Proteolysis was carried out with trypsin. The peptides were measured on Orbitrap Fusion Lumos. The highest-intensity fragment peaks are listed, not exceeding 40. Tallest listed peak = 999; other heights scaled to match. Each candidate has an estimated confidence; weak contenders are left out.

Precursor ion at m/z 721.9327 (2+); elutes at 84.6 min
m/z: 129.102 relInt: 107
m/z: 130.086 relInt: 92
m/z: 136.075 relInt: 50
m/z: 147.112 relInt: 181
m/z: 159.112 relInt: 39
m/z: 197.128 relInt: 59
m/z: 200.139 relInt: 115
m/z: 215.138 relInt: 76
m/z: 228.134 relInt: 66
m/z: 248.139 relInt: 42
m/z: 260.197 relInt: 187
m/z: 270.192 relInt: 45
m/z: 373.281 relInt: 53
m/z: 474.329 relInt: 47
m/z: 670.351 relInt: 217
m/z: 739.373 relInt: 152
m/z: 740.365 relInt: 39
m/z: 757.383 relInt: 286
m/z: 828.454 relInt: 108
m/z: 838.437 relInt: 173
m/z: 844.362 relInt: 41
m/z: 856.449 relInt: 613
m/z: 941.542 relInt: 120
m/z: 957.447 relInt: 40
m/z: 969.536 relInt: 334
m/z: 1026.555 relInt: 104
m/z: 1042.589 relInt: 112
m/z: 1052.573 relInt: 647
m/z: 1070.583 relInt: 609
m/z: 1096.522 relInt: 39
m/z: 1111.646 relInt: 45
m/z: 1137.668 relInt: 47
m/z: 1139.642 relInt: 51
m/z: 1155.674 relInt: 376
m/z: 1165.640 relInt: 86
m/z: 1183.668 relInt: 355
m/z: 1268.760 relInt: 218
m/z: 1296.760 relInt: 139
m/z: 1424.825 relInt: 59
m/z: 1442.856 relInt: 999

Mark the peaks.
129.102: y1-H2O, 130.086: y1-NH3, 147.112: y1, 197.128: internal LT-H2O, 215.138: internal LT, 260.197: y2, 270.192: b2, 373.281: y3, 474.329: y4, 670.351: b6, 739.373: b7-H2O, 757.383: b7, 828.454: a8, 838.437: b8-H2O, 856.449: b8, 941.542: a9, 969.536: b9, 1042.589: a10, 1052.573: b10-H2O, 1070.583: b10, 1155.674: a11, 1183.668: b11, 1268.760: a12, 1296.760: b12, 1442.856: prec

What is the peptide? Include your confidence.
RLPSTDSVLTLLK
Confidence in the match: 0.99
Next best: none